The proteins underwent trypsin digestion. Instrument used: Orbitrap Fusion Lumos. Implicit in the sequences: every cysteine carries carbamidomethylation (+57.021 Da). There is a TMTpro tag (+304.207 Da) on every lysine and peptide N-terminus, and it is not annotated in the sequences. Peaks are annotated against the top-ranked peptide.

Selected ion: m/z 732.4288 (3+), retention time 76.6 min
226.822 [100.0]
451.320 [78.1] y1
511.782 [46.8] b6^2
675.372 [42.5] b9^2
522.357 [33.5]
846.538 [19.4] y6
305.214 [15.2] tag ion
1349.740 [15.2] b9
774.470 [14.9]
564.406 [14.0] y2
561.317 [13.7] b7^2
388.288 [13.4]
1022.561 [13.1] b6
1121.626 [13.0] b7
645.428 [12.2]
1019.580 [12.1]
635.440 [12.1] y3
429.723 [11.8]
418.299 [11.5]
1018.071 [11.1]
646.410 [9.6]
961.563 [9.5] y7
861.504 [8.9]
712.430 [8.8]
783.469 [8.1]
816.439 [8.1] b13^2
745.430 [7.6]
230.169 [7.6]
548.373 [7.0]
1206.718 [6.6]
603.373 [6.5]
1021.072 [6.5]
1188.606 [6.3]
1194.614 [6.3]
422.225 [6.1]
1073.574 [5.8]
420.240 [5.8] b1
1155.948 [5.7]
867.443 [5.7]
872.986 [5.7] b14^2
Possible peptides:
  DRLAFDVIN[+0.9840]GGPALK (confidence 0.99)
Precursor error: +1.8 ppm
Matched intensity: 48%
Bonds covered: 8 of 14
From protein: Putative membrane protein (Bd0152, Q6MRD6)
Residues: 349-363
Organism: Bdellovibrio bacteriovorus